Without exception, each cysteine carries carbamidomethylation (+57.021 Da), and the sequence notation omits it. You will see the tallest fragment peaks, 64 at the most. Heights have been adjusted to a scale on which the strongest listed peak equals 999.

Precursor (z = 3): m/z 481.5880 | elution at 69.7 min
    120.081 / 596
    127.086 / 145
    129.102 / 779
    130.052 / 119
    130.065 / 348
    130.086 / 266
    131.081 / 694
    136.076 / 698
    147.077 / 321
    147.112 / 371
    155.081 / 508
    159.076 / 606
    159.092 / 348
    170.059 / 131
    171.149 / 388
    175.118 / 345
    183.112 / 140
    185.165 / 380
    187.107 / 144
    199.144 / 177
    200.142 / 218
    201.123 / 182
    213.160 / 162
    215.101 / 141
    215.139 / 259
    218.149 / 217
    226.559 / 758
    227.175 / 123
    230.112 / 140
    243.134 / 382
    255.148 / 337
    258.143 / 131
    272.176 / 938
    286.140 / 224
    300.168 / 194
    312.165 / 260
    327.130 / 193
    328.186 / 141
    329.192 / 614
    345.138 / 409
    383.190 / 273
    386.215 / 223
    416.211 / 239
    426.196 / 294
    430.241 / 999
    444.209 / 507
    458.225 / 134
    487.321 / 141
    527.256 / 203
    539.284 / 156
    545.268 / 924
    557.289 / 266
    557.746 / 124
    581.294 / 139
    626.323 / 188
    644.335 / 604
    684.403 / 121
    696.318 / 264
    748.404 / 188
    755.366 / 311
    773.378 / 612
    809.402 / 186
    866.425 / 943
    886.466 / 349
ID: SAADVILEVDTPGR, 99%
Modified residues: none
Formula: C61H103N17O23
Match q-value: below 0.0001
Species: Fervidobacterium pennivorans
Residues the ladder does not order: S1-A2, P12-G13
Fragment annotation:
* 131.081 = a2
* 159.076 = b2
* 175.118 = y1
* 230.112 = b3
* 286.140 = internal-ADV
* 312.165 = y3-NH3
* 327.130 = b4-H2O
* 328.186 = internal-DVI
* 329.192 = y3
* 345.138 = b4
* 416.211 = a5
* 426.196 = b5-H2O
* 430.241 = y4
* 444.209 = b5
* 527.256 = y5-H2O
* 539.284 = b6-H2O
* 545.268 = y5
* 557.289 = b6
* 626.323 = y6-H2O
* 644.335 = y6
* 755.366 = y7-H2O
* 773.378 = y7
* 886.466 = y8

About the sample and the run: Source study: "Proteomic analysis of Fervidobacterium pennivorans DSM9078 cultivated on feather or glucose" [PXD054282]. Sample organism: Fervidobacterium pennivorans DSM 9078. Sample details: strain: DSM 9078; genome: CP003260. The protein sample was treated with trypsin for digestion. What were the spectra measured on? Orbitrap Exploris 480.